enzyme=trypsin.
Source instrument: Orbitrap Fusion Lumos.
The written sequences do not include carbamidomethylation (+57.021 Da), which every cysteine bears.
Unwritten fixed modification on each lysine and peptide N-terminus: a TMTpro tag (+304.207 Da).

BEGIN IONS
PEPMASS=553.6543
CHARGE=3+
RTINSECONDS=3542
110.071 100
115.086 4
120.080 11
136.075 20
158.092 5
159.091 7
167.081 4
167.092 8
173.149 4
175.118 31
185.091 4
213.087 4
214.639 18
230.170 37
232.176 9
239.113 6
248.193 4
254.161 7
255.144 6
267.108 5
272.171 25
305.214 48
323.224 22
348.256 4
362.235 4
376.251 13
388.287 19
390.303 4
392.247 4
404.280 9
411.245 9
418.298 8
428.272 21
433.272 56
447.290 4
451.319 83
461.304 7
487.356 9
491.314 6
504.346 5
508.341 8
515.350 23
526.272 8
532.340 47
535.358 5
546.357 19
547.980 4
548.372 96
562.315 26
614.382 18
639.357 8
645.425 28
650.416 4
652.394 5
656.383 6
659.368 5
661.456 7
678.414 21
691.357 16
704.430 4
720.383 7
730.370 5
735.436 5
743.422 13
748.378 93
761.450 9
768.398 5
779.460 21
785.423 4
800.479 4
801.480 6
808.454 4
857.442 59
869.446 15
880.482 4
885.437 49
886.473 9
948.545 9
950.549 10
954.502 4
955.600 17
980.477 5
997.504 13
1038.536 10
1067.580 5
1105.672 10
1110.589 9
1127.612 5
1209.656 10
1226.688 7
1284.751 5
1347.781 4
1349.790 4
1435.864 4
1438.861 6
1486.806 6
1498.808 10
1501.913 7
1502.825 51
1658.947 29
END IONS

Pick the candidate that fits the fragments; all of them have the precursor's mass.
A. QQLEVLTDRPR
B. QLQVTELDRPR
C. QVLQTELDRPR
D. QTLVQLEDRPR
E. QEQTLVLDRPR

Which one? C, QVLQTELDRPR. Matching b and y ions: 6 for A, 10 for B, 12 for C, 7 for D and 8 for E.

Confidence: 0.99
Peak assignments:
mz,ion
158.092,y1-NH3
175.118,y1
214.639,y3++
254.161,y2-H2O
255.144,y2-NH3
272.171,y2
305.214,intact tag
411.245,y3-NH3
428.272,y3
433.272,b1
504.346,a2
526.272,y4-NH3
532.340,b2
547.980,parent-NH3+++
639.357,y5-NH3
645.425,b3
656.383,y5
768.398,y6-NH3
785.423,y6
869.446,y7-NH3
886.473,y7
997.504,y8-NH3
1110.589,y9-NH3
1127.612,y9
1209.656,y10-NH3
1226.688,y10
1658.947,parent